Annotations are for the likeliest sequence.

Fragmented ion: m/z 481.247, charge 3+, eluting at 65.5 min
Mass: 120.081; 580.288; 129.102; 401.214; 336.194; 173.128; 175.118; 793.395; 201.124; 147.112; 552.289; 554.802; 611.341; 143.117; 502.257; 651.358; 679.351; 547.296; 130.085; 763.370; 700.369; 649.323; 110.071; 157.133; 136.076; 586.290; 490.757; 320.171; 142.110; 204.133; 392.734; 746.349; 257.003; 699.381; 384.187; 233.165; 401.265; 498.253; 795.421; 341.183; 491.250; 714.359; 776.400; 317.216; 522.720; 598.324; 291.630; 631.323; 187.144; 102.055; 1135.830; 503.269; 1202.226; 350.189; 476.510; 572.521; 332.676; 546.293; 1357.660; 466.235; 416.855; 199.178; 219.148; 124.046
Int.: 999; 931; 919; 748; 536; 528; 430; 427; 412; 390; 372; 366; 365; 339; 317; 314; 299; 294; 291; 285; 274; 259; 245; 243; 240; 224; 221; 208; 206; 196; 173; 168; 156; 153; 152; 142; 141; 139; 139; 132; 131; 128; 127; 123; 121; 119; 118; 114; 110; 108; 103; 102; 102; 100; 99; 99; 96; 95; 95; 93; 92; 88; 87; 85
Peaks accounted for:
102.055  immonium E
120.081  immonium F
136.076  immonium Y
175.118  y1
320.171  b2
384.187  y3-NH3
401.214  y3
502.257  y4
552.289  a4
580.288  b4
631.323  y5-H2O
649.323  y5
651.358  a5
679.351  b5
746.349  y6-NH3
763.370  y6
793.395  b6
Best match: RYPYVNFTPER [almost certain]
Modified residues: none
Formula: C67H96N18O18
Calculated monoisotopic mass: 1440.7150 Da
Share of listed intensity explained: 40%
Backbone bonds with an ion: 7 of 10
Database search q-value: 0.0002
Taxon: Bacillus atrophaeus
Measured neutral mass: 1440.719 Da

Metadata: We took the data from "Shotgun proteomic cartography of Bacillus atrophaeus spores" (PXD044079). Origin (species): Bacillus atrophaeus ATCC 9372. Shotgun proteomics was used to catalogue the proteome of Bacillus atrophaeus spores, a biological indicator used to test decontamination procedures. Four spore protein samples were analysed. Sample conditions: strain: ATCC 9372; material: spores; extract: SDS-PAGE single band, trypsin digest. Proteolysis was carried out with trypsin. Spectrometer: Q Exactive HF.